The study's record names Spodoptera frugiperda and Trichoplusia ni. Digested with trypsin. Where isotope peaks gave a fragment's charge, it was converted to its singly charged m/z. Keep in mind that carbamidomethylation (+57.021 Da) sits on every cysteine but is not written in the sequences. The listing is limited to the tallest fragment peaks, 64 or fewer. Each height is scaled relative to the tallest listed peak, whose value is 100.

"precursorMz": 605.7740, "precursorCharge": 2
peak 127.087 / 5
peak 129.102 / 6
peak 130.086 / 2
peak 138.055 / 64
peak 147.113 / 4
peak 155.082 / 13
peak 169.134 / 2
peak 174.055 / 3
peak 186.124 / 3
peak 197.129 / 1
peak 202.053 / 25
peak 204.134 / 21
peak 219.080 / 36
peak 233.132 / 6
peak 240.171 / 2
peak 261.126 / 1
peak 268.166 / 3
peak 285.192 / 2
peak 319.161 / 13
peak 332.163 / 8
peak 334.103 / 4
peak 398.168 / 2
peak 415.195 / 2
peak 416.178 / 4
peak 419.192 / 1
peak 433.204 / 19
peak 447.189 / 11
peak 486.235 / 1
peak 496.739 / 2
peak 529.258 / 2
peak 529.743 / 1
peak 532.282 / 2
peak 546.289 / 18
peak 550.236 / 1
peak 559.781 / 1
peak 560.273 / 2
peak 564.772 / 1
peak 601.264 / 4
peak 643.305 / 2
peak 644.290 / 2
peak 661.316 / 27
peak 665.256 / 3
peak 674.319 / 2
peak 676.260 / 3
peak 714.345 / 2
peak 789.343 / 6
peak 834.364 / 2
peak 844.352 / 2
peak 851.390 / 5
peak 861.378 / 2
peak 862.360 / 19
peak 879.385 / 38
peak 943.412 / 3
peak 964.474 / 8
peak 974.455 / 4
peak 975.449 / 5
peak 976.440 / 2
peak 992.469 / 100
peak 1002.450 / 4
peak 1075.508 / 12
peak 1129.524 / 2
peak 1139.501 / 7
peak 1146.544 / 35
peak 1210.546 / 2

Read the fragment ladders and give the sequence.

With a charge of 2+, the precursor at m/z 605.7740 amounts to 1209.533 Da as a neutral molecule.

y ladder from the C-terminus, baseline water + proton = 19.018:
y1 147.113: +128.095 = K
y2 204.134: +57.021 = G
y3 319.161: +115.027 = D
y4 433.204: +114.043 = N
y5 546.289: +113.085 = L/I
y6 661.316: +115.027 = D
y ion 879.385: +218.069 = maybe A + M(+15.99), or M + S; order not shown
y ion 992.469: +113.084 = L/I
y ion 1139.501: +147.032 = M(+15.99)
Taking the last y ion from MH+ leaves 71.04 = A

With a proton (1.007) as the starting point, the b ladder from the N-terminus reads:
b2 219.080: +218.073 = maybe A + M(+15.99), or M + S; order not shown
b3 332.163: +113.083 = L/I
b ion 550.236: +218.073 = maybe A + M(+15.99), or M + S; order not shown
b ion 665.256: +115.020 = D

What the steps support is AM[+15.9949]L[218.073]DLNDGK; they leave the rest open. L stands for leucine or isoleucine, which have the same mass.

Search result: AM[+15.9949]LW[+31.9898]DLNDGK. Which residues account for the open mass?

218.073 Da is W[+31.9898], whose residues add up to 218.069.
Total: 1209.534 Da calculated, 1209.533 Da from the precursor.

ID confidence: fairly confident, 90%
Identified fragments:
ion	m/z
y8	992.469
y7	879.385
b2	219.080
y6	661.316
y2	204.134
y4	433.204
y7-NH3	862.360
y5	546.289
b2-CH4SO	155.082
y3	319.161
y9-CH4SO	1075.508
internal LW[+31.9898]D	447.189
b3	332.163
y9	1139.501
y1-H2O	129.102
internal M[+15.9949]L-CO	233.132
y8-NH3	975.449
y8-H2O	974.455
internal W[+31.9898]D	334.103
b5-CH4SO	601.264
y1	147.113
y4-NH3	416.178
b3-CH4SO	268.166
y2-H2O	186.124
b8-CH4SO	943.412
b5	665.256
y8++	496.739
internal LW[+31.9898]DL	560.273
b6-CH4SO	714.345
y6-NH3	644.290
y5-NH3	529.258
y7-H2O	861.378
y4-H2O	415.195
parent	1210.546
y1-NH3	130.086
y6-H2O	643.305
b4-CH4SO	486.235
internal M[+15.9949]L	261.126
b4	550.236